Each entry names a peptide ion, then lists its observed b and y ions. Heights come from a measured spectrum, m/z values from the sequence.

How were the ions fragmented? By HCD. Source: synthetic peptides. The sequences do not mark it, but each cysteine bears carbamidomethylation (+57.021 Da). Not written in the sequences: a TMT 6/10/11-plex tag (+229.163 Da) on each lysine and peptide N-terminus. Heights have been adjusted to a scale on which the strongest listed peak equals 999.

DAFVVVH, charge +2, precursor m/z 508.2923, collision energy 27
[
156.077 | 999 (y1)
255.145 | 280 (y2)
345.197 | 30 (b1)
354.214 | 40 (y3)
416.234 | 20 (b2)
563.303 | 110 (b3)
662.371 | 360 (b4)
761.440 | 589 (b5)
860.508 | 509 (b6)
]

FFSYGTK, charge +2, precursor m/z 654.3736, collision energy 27
[
376.276 | 400 (y1)
377.239 | 999 (b1)
477.323 | 120 (y2)
524.307 | 440 (b2)
534.345 | 490 (y3)
611.339 | 290 (b3)
697.408 | 210 (y4)
774.402 | 120 (b4)
784.440 | 330 (y5)
831.424 | 60 (b5)
931.509 | 320 (y6)
]

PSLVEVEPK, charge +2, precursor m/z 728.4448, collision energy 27
[
376.276 | 110 (y1)
414.255 | 80 (b2)
473.328 | 999 (y2)
527.339 | 270 (b3)
602.371 | 180 (y3)
626.407 | 300 (b4)
701.440 | 220 (y4)
755.450 | 280 (b5)
830.482 | 230 (y5)
854.518 | 170 (b6)
929.551 | 170 (y6)
983.561 | 629 (b7)
1042.635 | 30 (y7)
1129.667 | 50 (y8)
]

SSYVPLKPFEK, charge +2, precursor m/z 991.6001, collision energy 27
[
317.202 | 80 (b1)
376.276 | 180 (y1)
404.234 | 60 (b2)
505.318 | 40 (y2)
567.298 | 300 (b3)
617.384 | 140 (b7++)
658.921 | 509 (y7++)
666.366 | 999 (b4)
708.455 | 60 (y8++)
749.440 | 529 (y4)
789.987 | 50 (y9++)
803.966 | 140 (b10++)
833.503 | 110 (y10++)
876.503 | 80 (b6)
1106.697 | 100 (y5)
1233.761 | 350 (b7)
1316.834 | 749 (y7)
]

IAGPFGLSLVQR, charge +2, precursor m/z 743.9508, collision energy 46
[
175.119 | 869 (y1)
303.178 | 150 (y2)
343.254 | 909 (b1)
386.737 | 30 (y7++)
402.246 | 60 (y3)
414.291 | 579 (b2)
471.313 | 859 (b3)
568.366 | 40 (b4)
602.362 | 130 (y5)
715.446 | 350 (y6)
772.468 | 999 (y7)
885.540 | 200 (b7)
919.536 | 60 (y8)
972.572 | 170 (b8)
1016.589 | 80 (y9)
1073.610 | 120 (y10)
1085.656 | 20 (b9)
1144.647 | 220 (y11)
]

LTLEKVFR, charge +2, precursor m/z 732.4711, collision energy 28
[
175.119 | 709 (y1)
322.187 | 120 (y2)
343.254 | 789 (b1)
389.760 | 150 (y4++)
421.256 | 120 (y3)
444.302 | 370 (b2)
510.824 | 50 (y6++)
522.347 | 200 (b5++)
557.386 | 160 (b3)
561.348 | 90 (y7++)
571.881 | 330 (b6++)
645.415 | 340 (b7++)
686.429 | 400 (b4)
778.514 | 500 (y4)
907.556 | 180 (y5)
1020.640 | 270 (y6)
1043.687 | 210 (b5)
1121.688 | 999 (y7)
1142.755 | 190 (b6)
]

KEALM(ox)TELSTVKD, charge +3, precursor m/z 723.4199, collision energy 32
[
294.218 | 83 (b1++)
358.739 | 291 (b2++)
394.258 | 416 (b3++)
450.800 | 541 (b4++)
491.303 | 624 (y2)
524.317 | 375 (b5++)
574.841 | 208 (b6++)
587.428 | 42 (b1)
590.371 | 375 (y3)
639.362 | 874 (b7++)
691.419 | 541 (y4)
695.904 | 458 (b8++)
716.471 | 83 (b2)
739.420 | 208 (b9++)
778.451 | 999 (y5)
787.508 | 83 (b3)
789.944 | 42 (b10++)
891.535 | 416 (y6)
900.592 | 83 (b4)
1020.577 | 166 (y7)
1121.625 | 166 (y8)
]

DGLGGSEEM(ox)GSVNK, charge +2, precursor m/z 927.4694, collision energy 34
[
345.197 | 999 (b1)
376.276 | 609 (y1)
402.219 | 350 (b2)
490.319 | 619 (y2)
515.303 | 509 (b3)
572.324 | 230 (b4)
589.387 | 200 (y3)
629.346 | 140 (b5)
676.419 | 100 (y4)
716.378 | 130 (b6)
733.441 | 280 (y5)
845.420 | 210 (b7)
880.476 | 90 (y6)
974.463 | 200 (b8)
1009.519 | 30 (y7)
1121.498 | 30 (b9)
1138.561 | 10 (y8)
1265.552 | 20 (b11)
1282.615 | 20 (y10)
1339.636 | 20 (y11)
1509.742 | 10 (y13)
]

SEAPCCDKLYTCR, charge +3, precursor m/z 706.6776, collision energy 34
[
175.119 | 310 (y1)
317.202 | 140 (b1)
335.150 | 70 (y2)
436.197 | 100 (y3)
446.245 | 420 (b2)
517.282 | 519 (b3)
535.305 | 999 (y6++)
592.818 | 60 (y7++)
599.261 | 100 (y4)
614.335 | 20 (b4)
672.834 | 50 (y8++)
703.844 | 370 (b8++)
712.345 | 80 (y5)
752.849 | 10 (y9++)
760.386 | 290 (b9++)
774.365 | 50 (b5)
801.375 | 320 (y10++)
836.894 | 200 (y11++)
841.918 | 150 (b10++)
892.442 | 80 (b11++)
901.415 | 70 (y12++)
934.396 | 10 (b6)
972.457 | 160 (b12++)
1049.423 | 220 (b7)
1069.603 | 30 (y6)
1344.660 | 10 (y8)
1601.744 | 10 (y10)
]

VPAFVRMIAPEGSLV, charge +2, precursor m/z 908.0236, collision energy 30
[
231.170 | 40 (y2)
329.239 | 999 (b1)
497.328 | 20 (b3)
572.349 | 20 (b8++)
601.319 | 130 (y6)
607.868 | 60 (b9++)
644.397 | 20 (b4)
656.394 | 20 (b10++)
672.356 | 50 (y7)
720.915 | 160 (b11++)
743.465 | 10 (b5)
743.908 | 20 (y14++)
749.426 | 30 (b12++)
792.942 | 180 (b13++)
849.484 | 210 (b14++)
1072.582 | 10 (y10)
1143.691 | 30 (b8)
1171.650 | 20 (y11)
1214.728 | 70 (b9)
1318.719 | 10 (y12)
1389.756 | 20 (y13)
1486.809 | 659 (y14)
]